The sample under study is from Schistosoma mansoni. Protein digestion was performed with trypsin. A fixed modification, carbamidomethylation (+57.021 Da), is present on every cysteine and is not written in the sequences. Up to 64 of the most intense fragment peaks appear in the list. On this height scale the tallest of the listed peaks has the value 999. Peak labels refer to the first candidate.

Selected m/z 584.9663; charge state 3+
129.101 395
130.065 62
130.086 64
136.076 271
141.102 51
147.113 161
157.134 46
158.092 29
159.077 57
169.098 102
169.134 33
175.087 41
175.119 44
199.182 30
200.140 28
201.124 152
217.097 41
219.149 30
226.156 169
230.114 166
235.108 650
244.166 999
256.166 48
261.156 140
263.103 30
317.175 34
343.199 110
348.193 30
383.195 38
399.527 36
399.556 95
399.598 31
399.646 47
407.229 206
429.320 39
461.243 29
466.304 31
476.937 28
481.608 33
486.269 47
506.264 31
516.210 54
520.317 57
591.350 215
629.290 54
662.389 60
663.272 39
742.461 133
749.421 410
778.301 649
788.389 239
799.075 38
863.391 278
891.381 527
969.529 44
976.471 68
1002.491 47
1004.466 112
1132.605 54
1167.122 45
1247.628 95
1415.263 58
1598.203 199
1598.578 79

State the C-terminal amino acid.
That is lysine (K).

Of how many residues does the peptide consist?
Length: 15 residues.

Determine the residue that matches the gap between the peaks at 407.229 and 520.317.
The spacing of 113.088 matches leucine or isoleucine (L/I), whose residue mass is 113.084.

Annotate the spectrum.
147.113 y1, 244.166 y2, 407.229 y3, 520.317 y4, 591.350 y5, 662.389 y6, 749.421 y7, 263.103 b2, 663.272 b5, 778.301 b6, 891.381 b7, 1004.466 b8, 129.101 y1-H2O, 130.086 y1-NH3, 226.156 y2-H2O, 235.108 a2, 863.391 a7, 976.471 a8, 159.077 internal SA, 201.124 internal LS, 230.114 internal SAA, 256.166 internal AAL, 343.199 internal LSAA, 348.193 internal ALY, 136.076 imm Y

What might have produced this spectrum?
1. DFDERDLLSAALYPK (prob. 99%)

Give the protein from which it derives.
Pyruvate carboxylase (A0A3Q0KND4), residues 1010 to 1024 (not unique: other genes encoding it, 1).

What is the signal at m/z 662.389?
That's y6 at m/z 662.389, in other words the last 6 residues (AALYPK), charge 1+.